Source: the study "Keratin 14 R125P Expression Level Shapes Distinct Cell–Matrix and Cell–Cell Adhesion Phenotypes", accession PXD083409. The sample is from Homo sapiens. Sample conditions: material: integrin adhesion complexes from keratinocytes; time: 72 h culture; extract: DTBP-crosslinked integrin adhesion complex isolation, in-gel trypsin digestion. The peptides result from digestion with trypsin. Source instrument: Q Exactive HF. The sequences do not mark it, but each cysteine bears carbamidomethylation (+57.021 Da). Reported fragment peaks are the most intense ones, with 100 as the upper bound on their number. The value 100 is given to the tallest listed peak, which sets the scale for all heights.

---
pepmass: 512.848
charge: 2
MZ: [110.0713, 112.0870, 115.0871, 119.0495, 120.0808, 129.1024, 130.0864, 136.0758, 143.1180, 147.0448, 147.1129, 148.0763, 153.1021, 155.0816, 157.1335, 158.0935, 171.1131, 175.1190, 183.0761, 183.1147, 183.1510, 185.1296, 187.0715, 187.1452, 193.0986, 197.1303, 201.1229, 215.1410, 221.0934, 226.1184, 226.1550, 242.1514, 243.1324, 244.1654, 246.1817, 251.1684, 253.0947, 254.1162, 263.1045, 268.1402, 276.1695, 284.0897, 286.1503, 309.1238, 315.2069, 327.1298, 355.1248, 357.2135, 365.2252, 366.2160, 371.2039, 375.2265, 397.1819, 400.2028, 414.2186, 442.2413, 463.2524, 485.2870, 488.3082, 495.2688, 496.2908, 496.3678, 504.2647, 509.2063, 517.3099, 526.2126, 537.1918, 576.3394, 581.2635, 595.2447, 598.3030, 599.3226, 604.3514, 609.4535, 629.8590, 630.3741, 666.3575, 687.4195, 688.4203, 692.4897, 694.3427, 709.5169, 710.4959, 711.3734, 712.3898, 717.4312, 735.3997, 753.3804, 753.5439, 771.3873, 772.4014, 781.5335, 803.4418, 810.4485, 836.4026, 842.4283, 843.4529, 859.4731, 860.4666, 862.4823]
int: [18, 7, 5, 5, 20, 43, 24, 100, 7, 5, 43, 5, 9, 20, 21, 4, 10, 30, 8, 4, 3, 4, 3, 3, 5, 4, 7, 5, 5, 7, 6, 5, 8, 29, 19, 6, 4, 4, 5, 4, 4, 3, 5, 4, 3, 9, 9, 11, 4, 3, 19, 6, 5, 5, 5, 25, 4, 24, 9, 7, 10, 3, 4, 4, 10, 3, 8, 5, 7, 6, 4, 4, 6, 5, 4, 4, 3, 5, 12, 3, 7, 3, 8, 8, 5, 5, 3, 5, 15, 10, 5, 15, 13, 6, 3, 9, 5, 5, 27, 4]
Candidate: RLLLITAPK - 0.90
Modified residues: none; Elemental formula: C48H89N13O11; Share of listed intensity explained: 21%; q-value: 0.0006; From protein: Coiled-coil domain-containing protein 80 (CCDC80, Q76M96); Species: Homo sapiens; Neutral mass: 1023.681 Da; Order taken from the database: R1-L4
Peak identities: 147.1129 [y1]; 244.1654 [y2]; 315.2069 [y3]; 496.3678 [b4]; 609.4535 [b5]; 710.4959 [b6]; 781.5335 [b7]; 129.1024 [y1-H2O]; 130.0864 [y1-NH3]; 226.1550 [y2-H2O]; 692.4897 [b6-H2O]; 753.5439 [a7]; 112.0870 [immonium R-NH3]